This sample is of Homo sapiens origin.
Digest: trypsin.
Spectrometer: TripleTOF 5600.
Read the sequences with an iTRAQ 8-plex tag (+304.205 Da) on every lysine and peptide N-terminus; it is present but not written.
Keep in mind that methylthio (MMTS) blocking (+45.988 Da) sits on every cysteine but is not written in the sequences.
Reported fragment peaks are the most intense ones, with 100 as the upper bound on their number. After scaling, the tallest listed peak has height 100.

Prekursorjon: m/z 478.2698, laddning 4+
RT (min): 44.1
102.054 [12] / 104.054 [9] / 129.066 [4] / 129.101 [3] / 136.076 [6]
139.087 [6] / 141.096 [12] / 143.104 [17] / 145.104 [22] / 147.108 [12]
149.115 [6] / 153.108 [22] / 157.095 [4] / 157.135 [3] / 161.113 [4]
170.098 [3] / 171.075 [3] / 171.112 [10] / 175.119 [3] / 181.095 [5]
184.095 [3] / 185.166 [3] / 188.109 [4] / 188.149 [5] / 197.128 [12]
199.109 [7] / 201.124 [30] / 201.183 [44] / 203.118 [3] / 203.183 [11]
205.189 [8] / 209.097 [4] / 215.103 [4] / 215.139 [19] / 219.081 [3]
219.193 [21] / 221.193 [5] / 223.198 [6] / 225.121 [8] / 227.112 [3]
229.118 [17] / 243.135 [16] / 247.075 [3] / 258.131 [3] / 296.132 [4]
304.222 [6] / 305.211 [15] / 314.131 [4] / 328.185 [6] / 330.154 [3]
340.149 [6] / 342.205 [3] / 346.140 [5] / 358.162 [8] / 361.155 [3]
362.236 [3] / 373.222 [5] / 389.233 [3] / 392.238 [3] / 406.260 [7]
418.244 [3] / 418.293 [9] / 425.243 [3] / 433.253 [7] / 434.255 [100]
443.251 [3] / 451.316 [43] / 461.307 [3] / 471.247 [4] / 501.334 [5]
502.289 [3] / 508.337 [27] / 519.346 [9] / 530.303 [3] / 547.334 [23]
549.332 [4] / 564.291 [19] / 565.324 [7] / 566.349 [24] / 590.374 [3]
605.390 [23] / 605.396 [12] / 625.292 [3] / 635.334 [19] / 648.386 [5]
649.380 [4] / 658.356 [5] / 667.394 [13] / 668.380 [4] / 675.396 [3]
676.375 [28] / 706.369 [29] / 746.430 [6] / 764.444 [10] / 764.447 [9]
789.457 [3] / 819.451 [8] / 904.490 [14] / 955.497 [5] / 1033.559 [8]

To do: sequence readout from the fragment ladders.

The 4+ precursor at m/z 478.2698 corresponds to a neutral mass of 1909.050 Da.

y series read C-terminus first; origin at water plus a proton (19.018):
y1 451.316: +432.298 = K(+304.21)
y2 566.349: +115.033 = D
y3 667.394: +101.045 = T
y4 764.447: +97.053 = P
How far from the last y ion to MH+? 1145.61 = residues left unassigned

b series, read from the N-terminus, beginning at a proton (1.007):
b1 434.255: +433.248 = E with the terminal +304.21
b2 547.334: +113.079 = L/I
b3 676.375: +129.041 = E
b4 789.457: +113.082 = L/I
b5 904.490: +115.033 = D

Between the cleavages of b 904.490 and y 764.447, by the precursor mass: 242.13 = a mass that would fit E + L/I

Combined: ELELD(242.13 Da)PTDK. These steps give only the mass of each gap. L is written for L/I.

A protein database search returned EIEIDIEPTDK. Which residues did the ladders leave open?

Gap 242.13 -> IE (242.127)
The whole peptide comes to 1909.051 Da, against 1909.050 measured.

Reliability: 0.99
Peaks accounted for:
ion	m/z
imm. E	102.054
tag ion	305.211
EID-H2O internal	340.149
EID internal	358.162
a1+	406.260
b1+	434.255
y1+	451.316
IEID internal	471.247
a2+	519.346
b2+	547.334
y2+	566.349
a3+	648.386
y3-H2O+	649.380
y3+	667.394
b3+	676.375
y4-H2O+	746.430
y4+	764.447
b4+	789.457
b5+	904.490